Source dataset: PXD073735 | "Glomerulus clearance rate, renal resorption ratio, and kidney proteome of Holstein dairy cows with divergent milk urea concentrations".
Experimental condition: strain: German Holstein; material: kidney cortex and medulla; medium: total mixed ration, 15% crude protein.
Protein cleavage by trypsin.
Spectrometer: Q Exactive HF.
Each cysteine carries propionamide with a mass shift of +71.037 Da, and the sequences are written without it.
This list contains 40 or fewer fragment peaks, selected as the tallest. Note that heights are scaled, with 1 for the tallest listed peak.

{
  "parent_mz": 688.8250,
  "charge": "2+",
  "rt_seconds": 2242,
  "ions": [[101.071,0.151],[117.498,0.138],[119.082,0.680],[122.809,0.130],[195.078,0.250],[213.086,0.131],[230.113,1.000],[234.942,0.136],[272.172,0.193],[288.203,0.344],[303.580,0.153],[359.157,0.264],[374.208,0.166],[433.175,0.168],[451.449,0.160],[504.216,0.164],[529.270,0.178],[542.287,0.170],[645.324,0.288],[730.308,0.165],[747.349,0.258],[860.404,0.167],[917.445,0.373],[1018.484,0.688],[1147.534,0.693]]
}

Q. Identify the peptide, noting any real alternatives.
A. TQETGLW[Dioxidation]EQPR, probability 0.90

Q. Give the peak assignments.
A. 230.113: b2+; 1147.534: y9+; 1018.484: y8+; 917.445: y7+; 359.157: b3+; 747.349: y5+; 272.172: y2+; 529.270: y4+; 730.308: y5-NH3+; 101.071: Q immonium; 213.086: b2-NH3+

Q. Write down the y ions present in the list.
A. y2, y4, y5, y7, y8 and y9.

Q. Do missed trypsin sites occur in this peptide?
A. Count: 0.